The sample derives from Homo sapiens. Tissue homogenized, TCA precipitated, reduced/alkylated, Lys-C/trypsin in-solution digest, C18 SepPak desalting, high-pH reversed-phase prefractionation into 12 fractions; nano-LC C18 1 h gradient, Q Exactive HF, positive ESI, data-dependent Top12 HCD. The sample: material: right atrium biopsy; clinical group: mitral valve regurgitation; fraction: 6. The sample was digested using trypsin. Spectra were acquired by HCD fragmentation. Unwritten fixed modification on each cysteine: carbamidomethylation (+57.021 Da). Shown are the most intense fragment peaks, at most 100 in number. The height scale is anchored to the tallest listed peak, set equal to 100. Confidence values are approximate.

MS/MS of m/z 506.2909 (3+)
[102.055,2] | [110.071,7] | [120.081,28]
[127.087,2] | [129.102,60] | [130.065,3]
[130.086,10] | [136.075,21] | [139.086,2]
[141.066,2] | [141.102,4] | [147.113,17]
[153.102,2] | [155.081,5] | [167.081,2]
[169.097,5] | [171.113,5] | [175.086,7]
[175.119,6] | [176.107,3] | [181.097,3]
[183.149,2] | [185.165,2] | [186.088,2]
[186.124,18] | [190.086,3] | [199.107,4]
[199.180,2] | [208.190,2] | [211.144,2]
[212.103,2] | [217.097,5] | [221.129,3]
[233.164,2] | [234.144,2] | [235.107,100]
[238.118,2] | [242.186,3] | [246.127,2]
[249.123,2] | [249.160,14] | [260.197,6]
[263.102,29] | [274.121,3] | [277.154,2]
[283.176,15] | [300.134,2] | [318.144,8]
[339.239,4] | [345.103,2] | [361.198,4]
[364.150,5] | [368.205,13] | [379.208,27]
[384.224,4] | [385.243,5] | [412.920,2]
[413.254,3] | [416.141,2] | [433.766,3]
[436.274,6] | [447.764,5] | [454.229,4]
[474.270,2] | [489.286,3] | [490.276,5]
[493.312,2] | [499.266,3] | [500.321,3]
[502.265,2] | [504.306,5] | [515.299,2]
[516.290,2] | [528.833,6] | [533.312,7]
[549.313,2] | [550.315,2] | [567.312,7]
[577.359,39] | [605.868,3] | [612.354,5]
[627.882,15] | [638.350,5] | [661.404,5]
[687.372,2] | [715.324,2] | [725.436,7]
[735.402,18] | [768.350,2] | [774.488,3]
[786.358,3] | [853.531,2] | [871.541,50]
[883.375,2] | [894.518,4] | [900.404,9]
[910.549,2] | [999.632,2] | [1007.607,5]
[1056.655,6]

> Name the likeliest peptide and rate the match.
1. DFTPGKPLKCIIK: 99%

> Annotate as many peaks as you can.
immonium F at 120.081; internal-PG-CO at 127.087; y(1)-H2O at 129.102; y(1)-NH3 at 130.086; y(1) at 147.113; internal-PG at 155.081; internal-TP-CO at 171.113; internal-TP-H2O at 181.097; internal-PL-CO at 183.149; internal-GK at 186.124; internal-TP at 199.107; internal-PL at 211.144; internal-FT-CO at 221.129; a(2) at 235.107; y(2)-H2O at 242.186; internal-CI-CO at 246.127; internal-FT at 249.123; y(2) at 260.197; b(2) at 263.102; internal-CI at 274.121; internal-PGK at 283.176; internal-KPL at 339.239; b(3) at 364.150; internal-TPGK at 384.224; y(10) 3+ at 385.243; y(7) 2+ at 436.274; internal-PGKPL at 493.312; internal-PLKC at 499.266; y(8) 2+ at 500.321; y(4)-H2O at 515.299; y(9) 2+ at 528.833; y(4) at 533.312; y(10) 2+ at 577.359; internal-PLKCI at 612.354; y(11) 2+ at 627.882; y(5) at 661.404; internal-PLKCII at 725.436; y(6) at 774.488; y(7) at 871.541; y(8) at 999.632; y(9) at 1056.655